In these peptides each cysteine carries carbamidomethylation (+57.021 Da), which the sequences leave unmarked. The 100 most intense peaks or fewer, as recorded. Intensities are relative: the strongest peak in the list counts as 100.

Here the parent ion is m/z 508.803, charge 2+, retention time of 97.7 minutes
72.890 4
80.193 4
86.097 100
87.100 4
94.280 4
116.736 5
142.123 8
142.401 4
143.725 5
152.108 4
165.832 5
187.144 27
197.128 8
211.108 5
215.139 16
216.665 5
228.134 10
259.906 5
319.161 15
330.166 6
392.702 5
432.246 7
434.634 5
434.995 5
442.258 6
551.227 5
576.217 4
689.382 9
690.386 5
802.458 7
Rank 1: LTLSGLIDGK (confidence 85%)
Modified residues: none | Chemical formula: C45H81N11O15 | Calculated monoisotopic mass: 1015.5914 Da | Bonds covered: 4 of 9 | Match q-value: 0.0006 | Protein's organism: Sparus aurata
Fragment matches:
L/I immonium	86.097
L/I immonium 13C	87.100
a2	187.144
b2-H2O	197.128
b2	215.139
y3	319.161
y4	432.246
y7	689.382
y7 13C	690.386
y8	802.458

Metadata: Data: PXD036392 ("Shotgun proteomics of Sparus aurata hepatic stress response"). The sample originates from Sparus aurata. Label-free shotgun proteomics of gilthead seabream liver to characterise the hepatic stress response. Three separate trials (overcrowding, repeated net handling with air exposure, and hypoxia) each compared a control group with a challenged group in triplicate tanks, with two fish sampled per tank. Sample details: material: liver; trial: overcrowding; time: 54 days. Proteins were cut into peptides with trypsin. Acquisition instrument: Q Exactive.